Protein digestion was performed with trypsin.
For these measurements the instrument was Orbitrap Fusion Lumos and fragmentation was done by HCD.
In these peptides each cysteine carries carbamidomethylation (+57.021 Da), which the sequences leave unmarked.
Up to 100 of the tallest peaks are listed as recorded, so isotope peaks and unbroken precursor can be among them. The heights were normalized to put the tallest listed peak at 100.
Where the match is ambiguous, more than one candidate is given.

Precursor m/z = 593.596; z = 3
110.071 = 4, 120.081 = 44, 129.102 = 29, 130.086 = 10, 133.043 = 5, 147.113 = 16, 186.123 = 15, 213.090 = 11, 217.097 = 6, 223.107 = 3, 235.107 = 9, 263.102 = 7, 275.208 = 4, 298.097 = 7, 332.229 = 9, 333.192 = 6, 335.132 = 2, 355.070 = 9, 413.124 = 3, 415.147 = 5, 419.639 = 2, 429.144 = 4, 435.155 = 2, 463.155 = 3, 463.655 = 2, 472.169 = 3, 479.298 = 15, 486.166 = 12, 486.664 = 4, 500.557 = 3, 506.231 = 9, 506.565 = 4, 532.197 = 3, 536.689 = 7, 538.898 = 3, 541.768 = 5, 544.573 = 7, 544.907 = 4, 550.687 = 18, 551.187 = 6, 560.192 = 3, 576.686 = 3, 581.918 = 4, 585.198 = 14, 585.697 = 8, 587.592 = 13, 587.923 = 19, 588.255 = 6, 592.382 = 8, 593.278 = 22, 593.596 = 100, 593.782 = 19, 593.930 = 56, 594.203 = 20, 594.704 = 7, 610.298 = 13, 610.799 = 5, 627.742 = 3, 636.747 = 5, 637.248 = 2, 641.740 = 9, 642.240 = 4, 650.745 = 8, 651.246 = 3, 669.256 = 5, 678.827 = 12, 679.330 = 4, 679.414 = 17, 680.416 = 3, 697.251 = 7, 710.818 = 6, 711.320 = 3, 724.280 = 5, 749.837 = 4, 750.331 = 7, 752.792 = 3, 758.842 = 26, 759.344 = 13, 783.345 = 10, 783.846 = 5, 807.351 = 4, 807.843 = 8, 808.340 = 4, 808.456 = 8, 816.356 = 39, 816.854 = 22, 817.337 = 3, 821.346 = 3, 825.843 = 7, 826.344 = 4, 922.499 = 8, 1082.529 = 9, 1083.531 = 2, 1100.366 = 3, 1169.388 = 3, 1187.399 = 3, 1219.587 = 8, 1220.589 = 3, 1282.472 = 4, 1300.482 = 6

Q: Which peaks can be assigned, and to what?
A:
| m/z | ion |
|---|---|
| 147.11 | y1 +K |
| 275.21 | y2 +K |
| 332.23 | y3 +G |
| 479.30 | y4 +F |
| 679.41 | y6 +SL |
| 808.46 | y7 +E |
| 922.50 | y8 +N |
| 1082.53 | y9 +C |
| 541.77 | y9++ |
| 1219.59 | y10 +H |
| 610.30 | y10++ |
| 678.83 | y11++ +H |
| 758.84 | y12++ +C |
| 506.23 | y12+++ |
| 816.36 | y13++ +D |
| 544.57 | y13+++ |
| 263.10 | b2 +FD |
| 560.19 | b4 +CH |
| 697.25 | b5 +H |
| 429.14 | b6++ +C |
| 486.17 | b7++ +N |
| 1100.37 | b8 +E |
| 550.69 | b8++ |
| 1187.40 | b9 +S |
| 1300.48 | b10 +L |
| 650.75 | b10++ |
| 724.28 | b11++ +F |
| 752.79 | b12++ +G |
| 129.10 | y1-H2O |
| 130.09 | y1-NH3 |
| 749.84 | y12-H2O++ |
| 750.33 | y12-NH3++ |
| 807.35 | y13-H2O++ |
| 1169.39 | b9-H2O |
| 585.20 | b9-H2O++ |
| 1282.47 | b10-H2O |
| 641.74 | b10-H2O++ |
| 235.11 | a2 |
| 532.20 | a4 |
| 669.26 | a5 |
| 587.59 | precursor-H2O+++ |
| 587.92 | precursor-NH3+++ |
| 593.60 | precursor+++ |
| 186.12 | int. GK |
| 298.10 | int. CH |
| 333.19 | int. FGK |
| 413.12 | int. DCH |
| 435.16 | int. CHH |
| 110.07 | Imm-H |
| 120.08 | Imm-F |
| 133.04 | Imm-C(cam) |
| 486.66 | b7++ isotope |
| 506.57 | y12+++ isotope |
| 544.91 | y13+++ isotope |
| 551.19 | b8++ isotope |
| 585.70 | b9-H2O++ isotope |
| 588.26 | precursor-NH3+++ isotope |
| 593.93 | precursor+++ isotope |
| 610.80 | y10++ isotope |
| 642.24 | b10-H2O++ isotope |
| 651.25 | b10++ isotope |
| 679.33 | y11++ isotope |
| 680.42 | y6 isotope |
| 759.34 | y12++ isotope |
| 816.85 | y13++ isotope |
| 1083.53 | y9 isotope |
| 1220.59 | y10 isotope |

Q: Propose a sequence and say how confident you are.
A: FDCHHCNESLFGKK - secure, 99%